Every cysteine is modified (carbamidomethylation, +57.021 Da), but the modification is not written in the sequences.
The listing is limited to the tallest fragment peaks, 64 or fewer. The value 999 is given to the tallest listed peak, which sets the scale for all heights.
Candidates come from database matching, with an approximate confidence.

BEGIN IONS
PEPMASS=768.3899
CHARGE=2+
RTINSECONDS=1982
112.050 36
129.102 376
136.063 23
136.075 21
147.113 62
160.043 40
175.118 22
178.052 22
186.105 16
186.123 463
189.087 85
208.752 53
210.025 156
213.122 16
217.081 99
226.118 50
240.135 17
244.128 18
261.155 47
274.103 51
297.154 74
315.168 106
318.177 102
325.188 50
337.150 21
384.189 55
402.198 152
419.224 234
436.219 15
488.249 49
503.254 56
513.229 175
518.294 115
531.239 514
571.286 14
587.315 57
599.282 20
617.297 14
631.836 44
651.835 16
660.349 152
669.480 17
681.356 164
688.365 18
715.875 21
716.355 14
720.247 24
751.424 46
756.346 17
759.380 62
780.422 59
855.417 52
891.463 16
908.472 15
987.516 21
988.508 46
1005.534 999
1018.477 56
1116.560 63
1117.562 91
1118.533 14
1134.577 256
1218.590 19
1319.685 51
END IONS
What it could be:
- SEGKEPQVYVTGNK, firm, 99%
Modified residues: none | Monoisotopic mass: 1534.7627 Da | Share of listed intensity explained: 87% | Bond coverage: 12 of 13 | Protein: ATP synthase gamma chain (atpG, A0A9R0P518) | Protein positions: 110-123 | Organism: Amycolatopsis mediterranei | Measured neutral mass: 1534.765 Da
Peak labels: 129.102 is y1-H2O, 136.075 is imm(Y), 147.113 is y1, 186.123 is GK internal, 189.087 is a2, 217.081 is b2, 226.118 is PQ internal, 244.128 is y2-NH3, 261.155 is y2, 274.103 is b3, 297.154 is EGK-H2O internal, 315.168 is EGK internal, 318.177 is y3, 325.188 is PQV internal, 384.189 is b4-H2O, 402.198 is b4, 419.224 is y4, 488.249 is PQVY internal, 513.229 is b5-H2O, 518.294 is y5, 531.239 is b5, 587.315 is PQVYV internal, 631.836 is y11++, 651.835 is y12-NH3++, 660.349 is y12++, 681.356 is y6, 688.365 is PQVYVT internal, 716.355 is y13-NH3++, 756.346 is b7, 759.380 is prec-H2O++, 780.422 is y7, 855.417 is b8, 891.463 is y8-NH3, 908.472 is y8, 987.516 is y9-H2O, 988.508 is y9-NH3, 1005.534 is y9, 1018.477 is b9, 1116.560 is y10-H2O, 1134.577 is y10, 1218.590 is b11, 1319.685 is y12

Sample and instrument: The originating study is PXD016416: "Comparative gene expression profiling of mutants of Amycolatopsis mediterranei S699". The biological material was derived from Amycolatopsis mediterranei S699. Sample details: material: cells. Proteins were cut into peptides with trypsin. Acquisition instrument: Q Exactive.